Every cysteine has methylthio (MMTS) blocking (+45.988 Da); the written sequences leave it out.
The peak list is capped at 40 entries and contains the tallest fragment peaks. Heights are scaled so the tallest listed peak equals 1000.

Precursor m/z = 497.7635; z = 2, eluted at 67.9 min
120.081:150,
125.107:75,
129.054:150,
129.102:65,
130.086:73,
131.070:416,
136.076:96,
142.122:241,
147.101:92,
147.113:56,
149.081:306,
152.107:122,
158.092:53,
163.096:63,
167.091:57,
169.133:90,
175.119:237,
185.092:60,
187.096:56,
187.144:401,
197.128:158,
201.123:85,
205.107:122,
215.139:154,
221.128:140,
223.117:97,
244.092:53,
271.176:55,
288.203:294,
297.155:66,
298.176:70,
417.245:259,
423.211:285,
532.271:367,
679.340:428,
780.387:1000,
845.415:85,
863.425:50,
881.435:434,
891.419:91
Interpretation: LTTFDELR
ID confidence: 0.99
Modified residues: none | Monoisotopic mass: 993.5131 Da | Precursor mass error: -0.7 ppm | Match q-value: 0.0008 | Protein: COR domain-containing protein (Mp_1g27080, A0AAF6AUR5) | Residues: 1392-1399 | Protein's organism: Marchantia polymorpha
Peak annotations: 120.081 immonium F | 158.092 y1-NH3 | 175.119 y1 | 187.144 a2 | 197.128 b2-H2O | 215.139 b2 | 271.176 y2-NH3 | 288.203 y2 | 298.176 b3-H2O | 417.245 y3 | 532.271 y4 | 679.340 y5 | 780.387 y6 | 863.425 y7-H2O | 881.435 y7

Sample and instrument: The specimen is from Marchantia polymorpha. The digestion used trypsin. Instrument: Orbitrap Exploris 480, HCD.